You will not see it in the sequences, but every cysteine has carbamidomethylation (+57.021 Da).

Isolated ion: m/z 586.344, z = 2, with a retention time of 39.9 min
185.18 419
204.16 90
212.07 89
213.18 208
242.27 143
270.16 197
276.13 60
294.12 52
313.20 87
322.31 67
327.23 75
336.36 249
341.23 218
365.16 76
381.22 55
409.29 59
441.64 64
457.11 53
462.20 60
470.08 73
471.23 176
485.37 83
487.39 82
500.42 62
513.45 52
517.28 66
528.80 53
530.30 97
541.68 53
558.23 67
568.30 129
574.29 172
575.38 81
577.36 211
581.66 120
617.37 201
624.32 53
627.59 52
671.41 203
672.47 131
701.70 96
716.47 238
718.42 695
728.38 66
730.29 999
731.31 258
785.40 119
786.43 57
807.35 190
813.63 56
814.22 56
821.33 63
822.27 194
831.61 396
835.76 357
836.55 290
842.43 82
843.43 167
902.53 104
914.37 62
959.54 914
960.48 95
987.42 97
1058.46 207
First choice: VLGAITSVQQR (prob. 99%)
Mods: none | Theoretical neutral mass: 1170.6721 Da | Bonds covered: 6 of 10 | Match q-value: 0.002 | Taxon: Mus musculus | Stretches of unproven order: V1-L2, V8-R11
Peak labels: y9 (959.54) | y6 (718.42) | a2 (185.18) | y7 (831.61) | b4 (341.23) | parent-18^2 (577.36) | b2 (213.18) | y5 (617.37) | b3 (270.16) | a3 (242.27) | y8 (902.53) | y4 (530.30) | y9 iso1 (960.48) | a4 (313.20) | b7-18 (624.32)

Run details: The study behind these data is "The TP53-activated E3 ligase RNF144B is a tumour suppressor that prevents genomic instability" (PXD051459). The sample is from Mus musculus. Conditions of this sample: material: oncogene-expressing (E1A, HRas G12V) mouse embryonic fibroblasts; genotype: control shRNA (Renilla); medium: DMEM with 10% FBS. Proteins were digested with trypsin. MS instrument: Orbitrap Eclipse | fragmentation: HCD. Expect fragment mass errors of up to 0.5 m/z.